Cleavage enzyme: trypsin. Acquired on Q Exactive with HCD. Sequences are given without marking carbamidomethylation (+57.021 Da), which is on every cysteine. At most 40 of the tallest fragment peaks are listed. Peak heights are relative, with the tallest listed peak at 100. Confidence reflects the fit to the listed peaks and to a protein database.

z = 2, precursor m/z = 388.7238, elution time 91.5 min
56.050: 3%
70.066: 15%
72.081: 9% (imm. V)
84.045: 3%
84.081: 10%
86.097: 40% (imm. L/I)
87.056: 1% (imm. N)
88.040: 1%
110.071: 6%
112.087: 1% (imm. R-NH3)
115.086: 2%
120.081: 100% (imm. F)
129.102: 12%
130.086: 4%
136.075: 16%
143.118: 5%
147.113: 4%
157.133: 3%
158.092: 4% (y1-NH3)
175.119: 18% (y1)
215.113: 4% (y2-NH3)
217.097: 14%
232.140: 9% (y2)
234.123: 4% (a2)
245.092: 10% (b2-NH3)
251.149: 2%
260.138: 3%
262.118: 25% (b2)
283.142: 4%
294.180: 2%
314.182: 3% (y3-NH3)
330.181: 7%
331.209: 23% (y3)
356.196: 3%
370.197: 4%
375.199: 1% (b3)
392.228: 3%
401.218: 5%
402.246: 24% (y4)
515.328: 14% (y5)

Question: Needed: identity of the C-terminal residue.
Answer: R, that is, arginine.

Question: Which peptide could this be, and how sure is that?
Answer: {"FNLAVGR": "strong", "FNIAVGR": "very weak"}

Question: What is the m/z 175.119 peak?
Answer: You are looking at y1 at m/z 175.119, which corresponds to the last residue (R), charge 1+.

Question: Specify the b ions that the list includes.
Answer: b2 and b3.